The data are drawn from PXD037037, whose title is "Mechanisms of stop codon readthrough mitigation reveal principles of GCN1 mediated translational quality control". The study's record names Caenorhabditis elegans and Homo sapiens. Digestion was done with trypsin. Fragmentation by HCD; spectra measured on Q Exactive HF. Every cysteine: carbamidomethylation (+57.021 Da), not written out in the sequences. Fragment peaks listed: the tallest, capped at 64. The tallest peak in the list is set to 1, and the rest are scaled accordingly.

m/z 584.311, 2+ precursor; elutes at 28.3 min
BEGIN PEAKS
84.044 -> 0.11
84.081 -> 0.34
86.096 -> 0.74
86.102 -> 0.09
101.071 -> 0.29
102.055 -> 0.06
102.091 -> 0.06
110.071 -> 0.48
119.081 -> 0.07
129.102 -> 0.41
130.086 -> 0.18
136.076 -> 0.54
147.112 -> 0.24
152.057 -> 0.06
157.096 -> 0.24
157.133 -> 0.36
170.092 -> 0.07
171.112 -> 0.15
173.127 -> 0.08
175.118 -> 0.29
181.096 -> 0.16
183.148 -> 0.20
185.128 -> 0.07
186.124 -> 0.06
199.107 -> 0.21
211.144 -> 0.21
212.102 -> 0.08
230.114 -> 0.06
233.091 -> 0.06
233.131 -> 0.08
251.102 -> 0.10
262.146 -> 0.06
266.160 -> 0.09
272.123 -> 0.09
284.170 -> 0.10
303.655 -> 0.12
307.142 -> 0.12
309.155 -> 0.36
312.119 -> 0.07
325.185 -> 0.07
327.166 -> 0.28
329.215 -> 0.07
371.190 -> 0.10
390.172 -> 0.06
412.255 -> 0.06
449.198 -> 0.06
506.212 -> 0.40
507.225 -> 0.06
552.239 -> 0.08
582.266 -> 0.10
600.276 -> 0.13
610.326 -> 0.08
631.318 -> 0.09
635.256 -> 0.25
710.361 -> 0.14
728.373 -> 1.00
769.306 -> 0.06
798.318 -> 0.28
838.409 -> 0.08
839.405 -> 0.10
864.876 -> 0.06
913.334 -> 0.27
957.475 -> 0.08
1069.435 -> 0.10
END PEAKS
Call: IPTQPPSYHK, near certain, 98%
Modified residues: none; Formula: C54H82N14O15; Calculated monoisotopic mass: 1166.6084 Da; Matched intensity: 55%; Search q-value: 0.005; Taxon: Homo sapiens; Order not fixed by the main ion series: I1-P2, T3-Q4, P6-Y8
Labelled peaks:
84.044	imm. Q-NH3
84.081	imm. K-NH3
86.096	imm. L/I
101.071	imm. Q
110.071	imm. H
129.102	y1-H2O
130.086	y1-NH3
136.076	imm. Y
147.112	y1
183.148	a2
211.144	b2
266.160	y2-H2O
284.170	y2
309.155	int. PTQ-H2O
327.166	int. PTQ
582.266	int. PPSYH
631.318	y5
710.361	y6-H2O
728.373	y6
838.409	y7-H2O
839.405	y7-NH3
957.475	y8